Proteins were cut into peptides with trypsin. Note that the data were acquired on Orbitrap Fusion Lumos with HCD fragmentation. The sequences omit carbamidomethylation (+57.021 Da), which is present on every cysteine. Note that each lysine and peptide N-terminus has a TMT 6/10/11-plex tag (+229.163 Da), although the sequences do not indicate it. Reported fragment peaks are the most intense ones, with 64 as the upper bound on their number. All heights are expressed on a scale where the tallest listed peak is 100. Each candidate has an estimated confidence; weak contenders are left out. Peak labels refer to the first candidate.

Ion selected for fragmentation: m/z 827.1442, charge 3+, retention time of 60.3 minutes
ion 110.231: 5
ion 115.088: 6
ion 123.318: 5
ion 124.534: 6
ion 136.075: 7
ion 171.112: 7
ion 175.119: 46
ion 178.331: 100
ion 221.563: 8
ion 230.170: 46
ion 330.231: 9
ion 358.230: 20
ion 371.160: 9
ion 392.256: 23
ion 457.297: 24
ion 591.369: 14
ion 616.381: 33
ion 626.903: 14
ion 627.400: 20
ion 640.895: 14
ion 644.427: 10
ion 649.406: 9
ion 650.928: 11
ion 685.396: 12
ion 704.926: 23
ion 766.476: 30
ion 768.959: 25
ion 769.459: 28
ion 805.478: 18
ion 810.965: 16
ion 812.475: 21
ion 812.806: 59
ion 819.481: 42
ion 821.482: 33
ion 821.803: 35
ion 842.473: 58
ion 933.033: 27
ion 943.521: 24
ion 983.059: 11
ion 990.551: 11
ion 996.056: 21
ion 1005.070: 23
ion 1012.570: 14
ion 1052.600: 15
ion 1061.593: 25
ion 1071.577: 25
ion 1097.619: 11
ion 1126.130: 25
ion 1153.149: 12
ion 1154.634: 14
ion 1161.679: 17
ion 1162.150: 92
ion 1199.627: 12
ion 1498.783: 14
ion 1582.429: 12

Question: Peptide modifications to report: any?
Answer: No, there is none to report.

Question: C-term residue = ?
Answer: Arginine, written R.

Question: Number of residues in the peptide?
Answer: 22 residues.

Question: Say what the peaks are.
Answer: 175.12 y1 +R, 616.38 y6, 842.47 y8 +PE, 943.52 y9 +T, 1071.58 y10 +Q, 1199.63 y11 +Q, 1061.59 y20 2+, 358.23 b2 +GA, 457.30 b3 +V, 627.40 b5 +LG, 392.26 b6 2+ +R, 591.37 b10 2+, 640.90 b11 2+ +V, 704.93 b12 2+ +Q, 768.96 b13 2+ +Q, 819.48 b14 2+ +T, 1153.15 b21 2+, 766.48 b6-NH3, 810.97 b14-NH3 2+, 996.06 b18-NH3 2+, 1052.60 b19-NH3 2+, 330.23 a2, 821.48 prec-NH3 3+, 171.11 int(AV), 230.17 tag ion, 769.46 b13 2+ M+1

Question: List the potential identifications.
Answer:
1) GAVLGRPTLSVQQTPEGSLLAR [near certain]

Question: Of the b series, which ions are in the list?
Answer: b2, b3, b5, b6, b10, b11, b12, b13, b14 and b21.